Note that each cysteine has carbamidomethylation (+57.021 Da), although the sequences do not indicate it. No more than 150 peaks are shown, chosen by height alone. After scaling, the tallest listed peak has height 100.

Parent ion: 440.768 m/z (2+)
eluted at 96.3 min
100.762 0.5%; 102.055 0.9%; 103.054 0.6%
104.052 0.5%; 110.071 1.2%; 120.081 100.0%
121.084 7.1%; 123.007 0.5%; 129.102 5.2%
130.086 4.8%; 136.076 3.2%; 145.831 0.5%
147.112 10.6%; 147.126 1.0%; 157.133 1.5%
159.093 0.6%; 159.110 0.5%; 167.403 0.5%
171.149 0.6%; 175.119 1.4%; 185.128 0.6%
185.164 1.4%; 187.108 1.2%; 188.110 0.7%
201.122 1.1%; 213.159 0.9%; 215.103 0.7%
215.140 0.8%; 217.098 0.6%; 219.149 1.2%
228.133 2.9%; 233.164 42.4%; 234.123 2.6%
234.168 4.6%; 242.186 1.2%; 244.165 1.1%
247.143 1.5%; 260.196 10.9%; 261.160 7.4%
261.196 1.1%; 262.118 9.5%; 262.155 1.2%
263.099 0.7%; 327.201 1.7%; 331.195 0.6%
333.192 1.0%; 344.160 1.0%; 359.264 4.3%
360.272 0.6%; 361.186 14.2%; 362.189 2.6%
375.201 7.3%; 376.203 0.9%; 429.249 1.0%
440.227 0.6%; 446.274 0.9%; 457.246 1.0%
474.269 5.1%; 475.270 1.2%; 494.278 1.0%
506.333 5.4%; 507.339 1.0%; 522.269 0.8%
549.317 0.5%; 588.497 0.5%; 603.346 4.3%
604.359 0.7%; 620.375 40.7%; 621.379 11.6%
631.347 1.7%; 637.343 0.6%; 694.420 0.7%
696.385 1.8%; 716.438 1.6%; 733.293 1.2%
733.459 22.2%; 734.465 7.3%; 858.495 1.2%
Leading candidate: FLNFVIK (prob. 0.70); or FLNFVLK (prob. 0.25)
The I/L forms fit the peaks equally well.
Measured neutral mass: 879.521 Da
Labelled peaks under the best match:
120.081 → imm F
233.164 → a2
620.375 → y5
733.459 → y6
361.186 → internal-NFV
621.379 → y5+i
260.196 → y2
147.112 → y1
262.118 → internal-NF
261.160 → b2
734.465 → y6+i
375.201 → b3
121.084 → imm F+i
506.333 → y4
129.102 → y1-H2O
474.269 → internal-LNFV
130.086 → y1-NH3
234.168 → a2+i
359.264 → y3
603.346 → y5-NH3
228.133 → internal-LN
234.123 → internal-NF-CO
362.189 → internal-NFV+i
716.438 → y6-NH3
247.143 → internal-FV
185.164 → internal-VI-CO
242.186 → y2-H2O
475.270 → internal-LNFV+i
219.149 → internal-FV-CO
507.339 → y4+i
494.278 → a4
213.159 → internal-VI
376.203 → b3+i
522.269 → b4

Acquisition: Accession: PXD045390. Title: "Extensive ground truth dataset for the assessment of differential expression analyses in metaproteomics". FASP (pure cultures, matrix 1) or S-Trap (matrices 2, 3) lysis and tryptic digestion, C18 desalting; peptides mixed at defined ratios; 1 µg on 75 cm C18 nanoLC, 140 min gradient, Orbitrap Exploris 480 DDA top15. Enzyme used for proteolysis: trypsin. Spectra were acquired by HCD fragmentation; the instrument was Orbitrap Exploris 480.